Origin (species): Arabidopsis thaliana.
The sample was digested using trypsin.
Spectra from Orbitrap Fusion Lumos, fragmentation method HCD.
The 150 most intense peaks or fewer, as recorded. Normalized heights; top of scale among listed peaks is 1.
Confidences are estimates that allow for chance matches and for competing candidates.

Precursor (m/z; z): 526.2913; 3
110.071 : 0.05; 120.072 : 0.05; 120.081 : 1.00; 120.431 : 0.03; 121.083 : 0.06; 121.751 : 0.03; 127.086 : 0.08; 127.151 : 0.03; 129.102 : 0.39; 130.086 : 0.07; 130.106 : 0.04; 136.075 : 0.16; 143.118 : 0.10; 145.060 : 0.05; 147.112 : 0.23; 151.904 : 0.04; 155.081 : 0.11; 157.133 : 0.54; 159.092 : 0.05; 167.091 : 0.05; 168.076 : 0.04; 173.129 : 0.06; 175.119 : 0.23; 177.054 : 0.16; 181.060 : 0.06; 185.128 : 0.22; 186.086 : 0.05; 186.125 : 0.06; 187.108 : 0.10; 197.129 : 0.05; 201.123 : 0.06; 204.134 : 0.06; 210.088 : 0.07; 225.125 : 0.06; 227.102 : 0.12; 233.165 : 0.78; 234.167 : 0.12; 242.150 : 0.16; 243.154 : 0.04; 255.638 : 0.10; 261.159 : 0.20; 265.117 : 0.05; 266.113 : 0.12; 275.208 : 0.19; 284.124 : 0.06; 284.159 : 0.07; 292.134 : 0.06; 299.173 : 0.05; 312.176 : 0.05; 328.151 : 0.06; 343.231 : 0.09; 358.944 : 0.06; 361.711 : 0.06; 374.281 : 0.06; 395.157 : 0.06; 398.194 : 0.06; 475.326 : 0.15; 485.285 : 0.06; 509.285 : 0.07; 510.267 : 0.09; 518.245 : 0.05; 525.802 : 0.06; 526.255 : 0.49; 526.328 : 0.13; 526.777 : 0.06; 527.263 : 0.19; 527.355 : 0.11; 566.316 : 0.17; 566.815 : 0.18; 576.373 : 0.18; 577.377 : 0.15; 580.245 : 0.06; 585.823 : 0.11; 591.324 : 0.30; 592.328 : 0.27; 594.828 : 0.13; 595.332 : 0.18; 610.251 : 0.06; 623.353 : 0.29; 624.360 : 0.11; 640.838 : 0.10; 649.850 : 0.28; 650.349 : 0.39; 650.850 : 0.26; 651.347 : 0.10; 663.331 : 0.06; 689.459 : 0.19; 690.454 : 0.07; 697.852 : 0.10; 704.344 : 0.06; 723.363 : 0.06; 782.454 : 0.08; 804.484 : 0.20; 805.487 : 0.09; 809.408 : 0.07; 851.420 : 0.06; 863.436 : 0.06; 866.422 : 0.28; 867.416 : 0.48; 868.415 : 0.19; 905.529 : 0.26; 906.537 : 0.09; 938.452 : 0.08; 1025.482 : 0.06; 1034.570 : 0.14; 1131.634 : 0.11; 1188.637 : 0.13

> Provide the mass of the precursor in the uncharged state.
The m/z less the proton mass (1.00728), all multiplied by 3, is 1575.852 Da.

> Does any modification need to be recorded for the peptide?
Nope.

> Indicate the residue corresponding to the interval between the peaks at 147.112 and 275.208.
The gap comes to 128.096. The residue that fits is lysine (K), residue mass 128.095.

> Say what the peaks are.
m/z 147.11: y1
m/z 275.21: y2
m/z 374.28: y3
m/z 475.33: y4
m/z 576.37: y5
m/z 689.46: y6
m/z 804.48: y7
m/z 905.53: y8
m/z 1034.57: y9
m/z 1131.63: y10
m/z 566.32: y10^2
m/z 1188.64: y11
m/z 594.83: y11^2
m/z 261.16: b2
m/z 129.10: y1-18
m/z 130.09: y1-17
m/z 509.29: y9-17^2
m/z 585.82: y11-18^2
m/z 649.85: y12-18^2
m/z 650.35: y12-17^2
m/z 233.17: a2
m/z 127.09: internal GP-28
m/z 155.08: internal GP
m/z 173.13: internal TV-28
m/z 186.09: internal QG
m/z 201.12: internal TV
m/z 227.10: internal PE
m/z 242.15: internal LQ
m/z 266.11: internal GPE-18
m/z 284.12: internal GPE
m/z 299.17: internal LQG
m/z 328.15: internal PET
m/z 120.08: imm F
m/z 121.08: imm F iso1
m/z 130.11: y1-18 iso1
m/z 234.17: a2 iso1
m/z 243.15: internal LQ iso1
m/z 566.82: y10^2 iso1
m/z 595.33: y11^2 iso1
m/z 650.85: y12-17^2 iso1
m/z 651.35: y12-17^2 iso2
m/z 805.49: y7 iso1
m/z 906.54: y8 iso1

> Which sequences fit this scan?
FLQGPETDLTTVKK
Certainty: 99%

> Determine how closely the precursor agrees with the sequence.
The calculated m/z comes out at 526.2909, for an error of +0.8 ppm.

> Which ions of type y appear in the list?
y1, y2, y3, y4, y5, y6, y7, y8, y9, y10 and y11.

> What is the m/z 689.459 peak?
The peak at m/z 689.459 belongs to y6, i.e. the last 6 residues (LTTVKK), charge 1+.

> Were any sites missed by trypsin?
The sequence shows 1: after K13.